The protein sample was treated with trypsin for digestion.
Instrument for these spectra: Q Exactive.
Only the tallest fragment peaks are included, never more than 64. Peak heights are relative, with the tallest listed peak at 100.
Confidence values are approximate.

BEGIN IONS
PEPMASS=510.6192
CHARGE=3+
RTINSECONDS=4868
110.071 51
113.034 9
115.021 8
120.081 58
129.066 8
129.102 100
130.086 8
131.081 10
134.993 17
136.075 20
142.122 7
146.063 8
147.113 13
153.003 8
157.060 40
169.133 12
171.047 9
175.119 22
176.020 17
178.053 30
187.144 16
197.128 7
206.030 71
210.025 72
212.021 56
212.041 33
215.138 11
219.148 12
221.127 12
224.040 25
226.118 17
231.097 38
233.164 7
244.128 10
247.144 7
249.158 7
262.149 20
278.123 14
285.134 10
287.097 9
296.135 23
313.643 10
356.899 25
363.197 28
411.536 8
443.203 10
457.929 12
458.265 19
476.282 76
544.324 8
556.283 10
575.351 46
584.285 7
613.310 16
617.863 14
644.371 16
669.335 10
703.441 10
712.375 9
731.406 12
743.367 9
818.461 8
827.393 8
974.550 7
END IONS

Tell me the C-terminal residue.
Arginine (R).

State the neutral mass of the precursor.
In daltons, 1528.836, from (m/z − 1.00728) × 3.

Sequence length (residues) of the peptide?
The peptide has 14 residues.

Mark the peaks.
175.119 y1 +R; 262.149 y2 +S; 363.197 y3 +T; 476.282 y4 +I; 575.351 y5 +V; 703.441 y6 +K; 818.461 y7 +D; 974.550 y9 +GV; 544.324 y10^2+ +L; 617.863 y11^2+ +F; 457.929 y12^3+ +H; 296.135 b3 +SAH; 443.203 b4 +F; 556.283 b5 +L; 613.310 b6 +G; 712.375 b7 +V; 827.393 b8 +D; 458.265 y4-H2O; 278.123 b3-H2O; 131.081 a2; 110.071 imm(H); 120.081 imm(F)

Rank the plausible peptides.
SAHFLGVDKVITSR 99%